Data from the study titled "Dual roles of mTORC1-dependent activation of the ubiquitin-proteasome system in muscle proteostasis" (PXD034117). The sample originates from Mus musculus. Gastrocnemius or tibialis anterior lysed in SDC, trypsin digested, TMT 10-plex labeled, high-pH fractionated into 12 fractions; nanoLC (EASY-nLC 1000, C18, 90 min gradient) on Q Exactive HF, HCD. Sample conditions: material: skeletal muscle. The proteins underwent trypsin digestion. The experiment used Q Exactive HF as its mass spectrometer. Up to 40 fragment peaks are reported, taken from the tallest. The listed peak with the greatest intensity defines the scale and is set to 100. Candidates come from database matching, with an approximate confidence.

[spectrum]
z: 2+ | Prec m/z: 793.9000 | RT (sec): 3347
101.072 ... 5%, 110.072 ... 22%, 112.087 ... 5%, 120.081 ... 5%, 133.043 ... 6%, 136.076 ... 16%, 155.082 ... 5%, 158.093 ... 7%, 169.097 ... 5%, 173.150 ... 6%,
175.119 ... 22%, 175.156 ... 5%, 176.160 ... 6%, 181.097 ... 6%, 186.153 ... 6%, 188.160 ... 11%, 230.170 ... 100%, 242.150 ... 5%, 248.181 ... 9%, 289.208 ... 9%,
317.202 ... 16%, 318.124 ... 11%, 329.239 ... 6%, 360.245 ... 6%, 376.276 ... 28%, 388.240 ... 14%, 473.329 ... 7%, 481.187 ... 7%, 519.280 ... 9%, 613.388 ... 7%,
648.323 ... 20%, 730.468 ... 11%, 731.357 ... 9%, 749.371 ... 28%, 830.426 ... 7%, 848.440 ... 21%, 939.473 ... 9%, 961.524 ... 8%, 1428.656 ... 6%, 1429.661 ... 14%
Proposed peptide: (+229.16)-SAMETVLQYC(+57.02)R
Assignment confidence: 99%
Other contenders: none
Mods: a TMT 6/10/11-plex tag on the N-terminus and carbamidomethylation on C10
Theoretical neutral mass: 1585.7795 Da
Intensity explained: 67%
Bond coverage: 8 of 10
From protein: Supervillin (Svil, Q8K4L3)
Species: Mus musculus
Precursor neutral mass: 1585.785 Da
What each peak is: 175.119 = y1; 939.473 = y7; 317.202 = b1; 388.240 = b2; 519.280 = b3; 648.323 = b4; 749.371 = b5; 848.440 = b6; 961.524 = b7; 158.093 = y1-NH3; 318.124 = y2-NH3; 481.187 = y3-NH3; 731.357 = b5-H2O; 830.426 = b6-H2O; 289.208 = a1; 360.245 = a2; 242.150 = int. LQ; 101.072 = immonium Q; 112.087 = immonium R-NH3; 133.043 = immonium C(cam); 136.076 = immonium Y; 230.170 = cleaved tag